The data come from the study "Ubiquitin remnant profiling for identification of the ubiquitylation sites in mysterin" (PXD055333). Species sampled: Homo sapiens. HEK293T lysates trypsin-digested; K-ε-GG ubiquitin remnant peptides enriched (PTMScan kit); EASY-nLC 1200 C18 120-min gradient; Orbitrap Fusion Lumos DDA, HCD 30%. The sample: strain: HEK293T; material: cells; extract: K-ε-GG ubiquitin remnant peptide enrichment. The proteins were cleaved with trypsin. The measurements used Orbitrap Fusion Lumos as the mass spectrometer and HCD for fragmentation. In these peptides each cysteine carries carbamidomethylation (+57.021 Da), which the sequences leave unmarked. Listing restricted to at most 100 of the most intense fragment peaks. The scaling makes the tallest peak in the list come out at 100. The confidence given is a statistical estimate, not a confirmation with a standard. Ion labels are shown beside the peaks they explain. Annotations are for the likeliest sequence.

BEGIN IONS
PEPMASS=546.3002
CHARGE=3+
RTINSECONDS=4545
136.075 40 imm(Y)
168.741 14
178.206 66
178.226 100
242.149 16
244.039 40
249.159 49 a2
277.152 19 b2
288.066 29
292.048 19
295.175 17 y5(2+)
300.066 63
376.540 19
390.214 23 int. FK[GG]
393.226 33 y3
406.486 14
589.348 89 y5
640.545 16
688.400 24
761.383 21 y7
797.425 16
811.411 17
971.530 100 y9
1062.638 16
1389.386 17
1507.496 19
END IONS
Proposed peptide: LYFK[GG]PIGDPVFAR
Conf.: fairly confident
Elemental formula: C79H117N19O19; Theoretical neutral mass: 1635.8773 Da; Intensity explained: 44%; Bond coverage: 5 of 12; Protein match: Structural maintenance of chromosomes flexible hinge domain-containing protein 1 (SMCHD1, A6NHR9); Residues: 1799-1811; Measured neutral mass: 1635.879 Da; Residues the ladder does not order: L1-Y2, F3-K4, P5-I6, G7-D8, P9-V10, F11-R13